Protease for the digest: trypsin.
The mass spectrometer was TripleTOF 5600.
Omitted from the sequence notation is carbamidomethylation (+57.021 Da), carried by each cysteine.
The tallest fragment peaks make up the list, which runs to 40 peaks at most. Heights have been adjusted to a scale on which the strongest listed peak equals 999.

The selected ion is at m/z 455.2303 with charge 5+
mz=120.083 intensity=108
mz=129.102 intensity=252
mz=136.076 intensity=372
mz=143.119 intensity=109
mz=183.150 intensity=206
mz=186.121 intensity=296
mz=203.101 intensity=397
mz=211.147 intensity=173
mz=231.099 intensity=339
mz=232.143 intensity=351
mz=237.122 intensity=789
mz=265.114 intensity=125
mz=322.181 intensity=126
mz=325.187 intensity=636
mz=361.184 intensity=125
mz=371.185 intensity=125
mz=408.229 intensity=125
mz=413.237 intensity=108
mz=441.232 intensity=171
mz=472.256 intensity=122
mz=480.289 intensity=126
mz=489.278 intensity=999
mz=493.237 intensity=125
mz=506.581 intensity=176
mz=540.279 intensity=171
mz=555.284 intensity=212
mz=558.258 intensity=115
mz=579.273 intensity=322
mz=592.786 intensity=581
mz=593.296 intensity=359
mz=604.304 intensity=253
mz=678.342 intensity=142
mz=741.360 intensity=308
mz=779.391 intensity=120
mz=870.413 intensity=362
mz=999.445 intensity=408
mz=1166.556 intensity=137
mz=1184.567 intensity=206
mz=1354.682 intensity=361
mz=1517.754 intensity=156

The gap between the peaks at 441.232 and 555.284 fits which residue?
Observed difference: 114.052. Matching residue: asparagine (N). Residue mass: 114.043.

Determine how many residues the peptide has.
A total of 20 residues.

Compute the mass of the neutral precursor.
Subtract 1.00728 from the m/z and multiply the result by 5: 2271.115 Da.

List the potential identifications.
TEPLNVTYGIGKEEHDKEGR (99%)

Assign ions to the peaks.
* 489.28 = y4
* 325.19 = internal PLN
* 592.79 = y10(2+)
* 999.45 = y8
* 203.10 = a2
* 136.08 = immonium Y
* 870.41 = y7
* 1354.68 = y12
* 232.14 = y2
* 231.10 = b2
* 741.36 = y6
* 604.30 = y5
* 555.28 = b5
* 1184.57 = y10
* 506.58 = y13(3+)
* 441.23 = b4
* 1517.75 = y13
* 1166.56 = y10-H2O
* 371.19 = y6(2+)
* 361.18 = y3
* 472.26 = y4-NH3
* 413.24 = a4